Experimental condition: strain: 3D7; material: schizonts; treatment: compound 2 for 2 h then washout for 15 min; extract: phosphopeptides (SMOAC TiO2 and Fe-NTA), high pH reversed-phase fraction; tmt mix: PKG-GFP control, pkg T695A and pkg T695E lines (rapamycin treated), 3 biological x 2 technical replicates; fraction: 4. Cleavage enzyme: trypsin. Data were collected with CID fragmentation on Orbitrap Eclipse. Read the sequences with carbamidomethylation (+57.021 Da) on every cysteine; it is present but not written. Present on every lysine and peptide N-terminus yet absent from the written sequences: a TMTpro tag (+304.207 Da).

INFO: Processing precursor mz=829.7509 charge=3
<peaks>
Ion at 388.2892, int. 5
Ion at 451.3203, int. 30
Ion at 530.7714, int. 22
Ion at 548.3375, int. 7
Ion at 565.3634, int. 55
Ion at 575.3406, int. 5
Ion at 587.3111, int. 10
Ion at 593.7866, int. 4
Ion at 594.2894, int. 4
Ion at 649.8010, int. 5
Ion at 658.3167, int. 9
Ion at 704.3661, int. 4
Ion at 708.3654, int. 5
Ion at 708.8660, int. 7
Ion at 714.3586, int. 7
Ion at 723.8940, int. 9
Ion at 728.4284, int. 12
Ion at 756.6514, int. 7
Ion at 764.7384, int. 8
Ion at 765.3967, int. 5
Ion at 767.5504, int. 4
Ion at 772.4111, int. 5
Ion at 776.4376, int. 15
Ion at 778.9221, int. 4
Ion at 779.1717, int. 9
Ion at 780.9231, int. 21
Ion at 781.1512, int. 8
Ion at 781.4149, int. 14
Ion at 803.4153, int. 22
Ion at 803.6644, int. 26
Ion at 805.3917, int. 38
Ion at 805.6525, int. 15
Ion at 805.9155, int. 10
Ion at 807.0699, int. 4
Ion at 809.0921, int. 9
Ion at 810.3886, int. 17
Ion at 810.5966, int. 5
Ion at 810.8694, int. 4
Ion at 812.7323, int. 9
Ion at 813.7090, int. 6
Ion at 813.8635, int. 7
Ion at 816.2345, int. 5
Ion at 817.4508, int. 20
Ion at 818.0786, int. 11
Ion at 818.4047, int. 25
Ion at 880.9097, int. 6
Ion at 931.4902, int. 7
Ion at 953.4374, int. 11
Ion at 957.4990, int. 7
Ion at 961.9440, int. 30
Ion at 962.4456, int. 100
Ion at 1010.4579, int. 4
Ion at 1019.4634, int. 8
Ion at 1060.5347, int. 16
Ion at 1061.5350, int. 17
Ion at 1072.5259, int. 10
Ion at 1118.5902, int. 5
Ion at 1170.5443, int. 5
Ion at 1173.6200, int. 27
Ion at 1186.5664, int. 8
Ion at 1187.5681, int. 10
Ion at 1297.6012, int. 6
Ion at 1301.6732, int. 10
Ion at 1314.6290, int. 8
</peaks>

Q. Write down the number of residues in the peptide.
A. A total of 16 residues.

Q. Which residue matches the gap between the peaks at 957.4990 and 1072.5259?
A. Between the peaks lies a gap of 115.0269, matching aspartate (D), for which the residue mass is 115.0269.

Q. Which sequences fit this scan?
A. GNNNINEIQNDDNYNK
Reliability: 99%

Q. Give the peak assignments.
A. [(451.3203, "y1"), (548.3375, "y2-NH3"), (565.3634, "y2"), (593.7866, "y7(2+)"), (594.2894, "y7(2+) iso1"), (704.3661, "b4"), (714.3586, "y9(2+)"), (728.4284, "y3"), (817.4508, "b5"), (931.4902, "b6"), (957.4990, "y5"), (1060.5347, "b7"), (1061.5350, "b7 iso1"), (1072.5259, "y6"), (1173.6200, "b8"), (1186.5664, "y7"), (1187.5681, "y7 iso1"), (1297.6012, "y8-NH3"), (1301.6732, "b9"), (1314.6290, "y8")]